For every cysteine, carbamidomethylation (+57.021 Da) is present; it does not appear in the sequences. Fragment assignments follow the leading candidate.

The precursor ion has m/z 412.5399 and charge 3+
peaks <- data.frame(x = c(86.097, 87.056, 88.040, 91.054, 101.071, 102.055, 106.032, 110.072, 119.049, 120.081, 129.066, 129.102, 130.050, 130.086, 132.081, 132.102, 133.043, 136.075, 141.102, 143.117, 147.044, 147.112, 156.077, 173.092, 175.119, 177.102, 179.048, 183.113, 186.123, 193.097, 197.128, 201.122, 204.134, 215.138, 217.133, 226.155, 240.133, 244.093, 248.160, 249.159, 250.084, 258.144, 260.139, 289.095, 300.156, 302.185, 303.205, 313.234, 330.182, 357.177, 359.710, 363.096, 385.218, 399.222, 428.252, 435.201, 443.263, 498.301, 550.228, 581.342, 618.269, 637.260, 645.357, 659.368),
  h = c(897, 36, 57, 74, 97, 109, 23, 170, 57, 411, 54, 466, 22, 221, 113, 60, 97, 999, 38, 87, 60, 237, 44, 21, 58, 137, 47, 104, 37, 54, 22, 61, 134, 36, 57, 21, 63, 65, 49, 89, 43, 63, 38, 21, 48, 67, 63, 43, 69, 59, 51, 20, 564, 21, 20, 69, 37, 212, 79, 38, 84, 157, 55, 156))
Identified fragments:
| m/z | ion |
|---|---|
| 147.112 | y1 +K |
| 435.201 | y3 +CQ |
| 550.228 | y4 +D |
| 637.260 | y5 +S |
| 385.218 | b3 +RLD |
| 498.301 | b4 +L |
| 129.102 | y1-H2O |
| 130.086 | y1-NH3 |
| 258.144 | y2-NH3 |
| 581.342 | b5-H2O |
| 363.096 | internal SDC |
| 86.097 | imm. L/I |
| 88.040 | imm. D |
| 101.071 | imm. Q |
| 133.043 | imm. C(cam) |
Top candidate: RLDLTSDCQK
Conf.: confident, 99%
Formula: C49H86N16O19S
Theoretical neutral mass: 1234.5976 Da
Precursor mass error: +0.2 ppm
Share of listed intensity explained: 43%
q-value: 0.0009
Observed mass: 1234.598 Da
Order not shown by the fragments: R1-D3, C8-Q9

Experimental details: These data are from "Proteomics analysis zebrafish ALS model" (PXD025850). The sample was obtained from Danio rerio. Experimental condition: material: whole larvae; time: 6 days post fertilization. The digesting enzyme was trypsin. MS instrument: Q Exactive.